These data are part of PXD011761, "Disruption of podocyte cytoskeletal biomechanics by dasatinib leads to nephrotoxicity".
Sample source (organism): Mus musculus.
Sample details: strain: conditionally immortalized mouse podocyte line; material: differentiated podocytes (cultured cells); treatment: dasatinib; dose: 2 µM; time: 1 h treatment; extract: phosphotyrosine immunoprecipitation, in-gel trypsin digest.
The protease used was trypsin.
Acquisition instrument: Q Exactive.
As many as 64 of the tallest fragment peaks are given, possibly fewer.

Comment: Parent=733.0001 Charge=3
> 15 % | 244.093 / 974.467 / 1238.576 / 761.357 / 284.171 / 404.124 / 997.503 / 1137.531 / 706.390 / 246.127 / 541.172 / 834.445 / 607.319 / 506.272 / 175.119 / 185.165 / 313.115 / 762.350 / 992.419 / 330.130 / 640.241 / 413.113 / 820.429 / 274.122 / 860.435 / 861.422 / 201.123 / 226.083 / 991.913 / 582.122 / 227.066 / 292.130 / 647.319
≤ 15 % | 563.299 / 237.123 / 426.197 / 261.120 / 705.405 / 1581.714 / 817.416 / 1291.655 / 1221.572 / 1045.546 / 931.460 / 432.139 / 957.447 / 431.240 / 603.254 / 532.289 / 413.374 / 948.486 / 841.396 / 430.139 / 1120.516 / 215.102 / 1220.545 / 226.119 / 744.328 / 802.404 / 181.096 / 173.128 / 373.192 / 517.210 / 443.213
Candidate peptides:
1. DQC[+57.0215]IVDDITYNVNDTFHK, very high
Elemental formula: C94H141N25O34S
Calculated mass: 2195.9793 Da
Precursor mass error: -0.4 ppm
Bond coverage: 13 of 17
From protein: Fibronectin (Fn1, P11276)
Position in protein: 516-533
Organism: Mus musculus
Order not fixed by the main ion series: D1-Q2, D6-I8, H17-K18
Fragment ions: 226.083 -> b2-H2O | 227.066 -> b2-NH3 | 244.093 -> b2 | 284.171 -> y2 | 330.130 -> VDD internal | 373.192 -> C[+57.0215]IV internal | 404.124 -> b3 | 431.240 -> y3 | 443.213 -> IVDD internal | 517.210 -> b4 | 532.289 -> y4 | 647.319 -> y5 | 744.328 -> y6-NH3 | 761.357 -> y6 | 860.435 -> y7 | 957.447 -> y8-NH3 | 974.467 -> y8 | 1120.516 -> y9-NH3 | 1137.531 -> y9 | 1238.576 -> y10 | 1581.714 -> y13